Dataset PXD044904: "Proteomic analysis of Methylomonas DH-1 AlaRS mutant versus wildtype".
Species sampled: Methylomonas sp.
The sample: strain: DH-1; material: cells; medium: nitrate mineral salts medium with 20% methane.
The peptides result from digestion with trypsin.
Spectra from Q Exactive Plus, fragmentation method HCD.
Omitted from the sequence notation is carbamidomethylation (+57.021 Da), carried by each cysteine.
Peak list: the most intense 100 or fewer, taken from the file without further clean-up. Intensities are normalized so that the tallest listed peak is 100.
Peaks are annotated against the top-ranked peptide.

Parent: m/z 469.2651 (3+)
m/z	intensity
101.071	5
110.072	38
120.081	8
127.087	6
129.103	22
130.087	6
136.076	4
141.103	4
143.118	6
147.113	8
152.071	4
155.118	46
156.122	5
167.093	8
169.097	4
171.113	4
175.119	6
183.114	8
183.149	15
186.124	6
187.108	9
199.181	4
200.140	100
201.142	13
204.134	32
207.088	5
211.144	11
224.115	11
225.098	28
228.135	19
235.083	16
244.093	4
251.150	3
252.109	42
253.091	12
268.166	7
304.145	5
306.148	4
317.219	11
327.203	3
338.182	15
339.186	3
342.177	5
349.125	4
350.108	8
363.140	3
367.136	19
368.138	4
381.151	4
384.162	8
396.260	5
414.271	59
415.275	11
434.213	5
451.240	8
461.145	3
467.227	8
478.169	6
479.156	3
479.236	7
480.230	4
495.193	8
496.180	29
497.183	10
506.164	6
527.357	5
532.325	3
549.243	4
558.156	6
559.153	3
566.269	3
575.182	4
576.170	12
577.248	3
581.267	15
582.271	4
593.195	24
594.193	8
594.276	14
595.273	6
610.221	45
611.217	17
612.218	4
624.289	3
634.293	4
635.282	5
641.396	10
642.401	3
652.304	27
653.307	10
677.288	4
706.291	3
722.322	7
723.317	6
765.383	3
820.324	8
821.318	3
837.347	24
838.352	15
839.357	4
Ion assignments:
y(1)+ +K: 147.113
y(2)+ +G: 204.134
y(3)+ +L: 317.219
y(4)+ +P: 414.271
y(5)+ +I: 527.357
y(6)+ +N: 641.396
b(2)+ +SH: 225.098
b(3)+ +I: 338.182
b(4)+ +E: 467.227
b(5)+ +N: 581.267
b(6)+ +A: 652.304
b(7)+ +L: 765.383
y(1)-H2O+: 129.103
y(1)-NH3+: 130.087
y(2)-H2O+: 186.124
y(2)-NH3+: 187.108
y(4)-H2O+: 396.260
b(2)-H2O+: 207.088
b(6)-H2O+: 634.293
b(6)-NH3+: 635.282
internal PLG: 268.166
H immonium: 110.072
b(3)+ 13C: 339.186
y(4)+ 13C: 415.275
b(5)+ 13C: 582.271
y(6)+ 13C: 642.401
b(6)+ 13C: 653.307
Interpretation: SHIENALNIPLGK (confidence 95%)
Mods: none
Chemical formula: C62H104N18O19
Calculated mass: 1404.7725 Da
Explained intensity: 32%
Bonds covered: 11 of 12
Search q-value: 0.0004
Stretches of unproven order: S1-H2